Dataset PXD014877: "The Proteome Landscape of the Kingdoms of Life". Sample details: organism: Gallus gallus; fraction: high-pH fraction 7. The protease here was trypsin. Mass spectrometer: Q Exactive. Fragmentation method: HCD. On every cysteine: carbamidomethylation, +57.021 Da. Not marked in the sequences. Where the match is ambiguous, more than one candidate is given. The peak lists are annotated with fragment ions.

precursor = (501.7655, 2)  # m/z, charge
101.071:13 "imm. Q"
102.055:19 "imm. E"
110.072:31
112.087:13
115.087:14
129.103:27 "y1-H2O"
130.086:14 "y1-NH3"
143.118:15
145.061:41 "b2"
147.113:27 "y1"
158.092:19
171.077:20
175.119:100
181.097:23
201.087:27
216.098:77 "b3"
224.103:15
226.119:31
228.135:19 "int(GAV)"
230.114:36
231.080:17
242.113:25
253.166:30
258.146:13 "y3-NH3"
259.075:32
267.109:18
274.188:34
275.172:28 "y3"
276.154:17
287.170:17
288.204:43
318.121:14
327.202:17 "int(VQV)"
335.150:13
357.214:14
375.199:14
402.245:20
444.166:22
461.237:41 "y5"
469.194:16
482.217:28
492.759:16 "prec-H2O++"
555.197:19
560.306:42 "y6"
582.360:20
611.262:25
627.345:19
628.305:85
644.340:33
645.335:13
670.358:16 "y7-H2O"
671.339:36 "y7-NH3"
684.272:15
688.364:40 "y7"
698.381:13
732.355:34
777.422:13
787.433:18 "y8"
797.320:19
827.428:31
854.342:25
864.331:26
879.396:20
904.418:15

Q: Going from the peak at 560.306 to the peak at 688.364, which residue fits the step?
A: Gap 128.058: glutamine (Q), residue mass 128.059.

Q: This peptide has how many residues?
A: It contains 11 residues.

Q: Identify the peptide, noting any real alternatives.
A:
* SGAVQVGEAGK (confident, 99%)

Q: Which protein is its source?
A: Trifunctional purine biosynthetic protein adenosine-3 (GART, P21872, Gallus gallus), residues 989 to 999; it is shared, with other genes numbering 2.